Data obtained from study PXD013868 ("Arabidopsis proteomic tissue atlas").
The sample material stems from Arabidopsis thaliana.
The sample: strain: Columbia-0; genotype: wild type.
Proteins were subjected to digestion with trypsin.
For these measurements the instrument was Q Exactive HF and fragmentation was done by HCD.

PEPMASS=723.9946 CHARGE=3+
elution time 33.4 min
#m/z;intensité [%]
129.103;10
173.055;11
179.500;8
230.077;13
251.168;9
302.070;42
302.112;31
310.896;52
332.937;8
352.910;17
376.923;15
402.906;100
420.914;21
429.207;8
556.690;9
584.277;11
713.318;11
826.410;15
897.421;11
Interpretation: DGGDNSADGKENLALEHENGK
How sure: highly likely, 90%
Runners-up: -
PTMs: none
Calculated mass: 2168.9570 Da
Precursor error: +2.3 ppm
Intensity explained: 20%
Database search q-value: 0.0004
Measured neutral mass: 2168.962 Da
Residues the ladder does not order: D1-G2, D4-A14, H17-K21
Peak identities: 826.410 is y(7) | 230.077 is b(3) | 173.055 is b(2) | 713.318 is y(6) | 584.277 is y(5) | 129.103 is y(1)-H2O | 429.207 is y(4)-H2O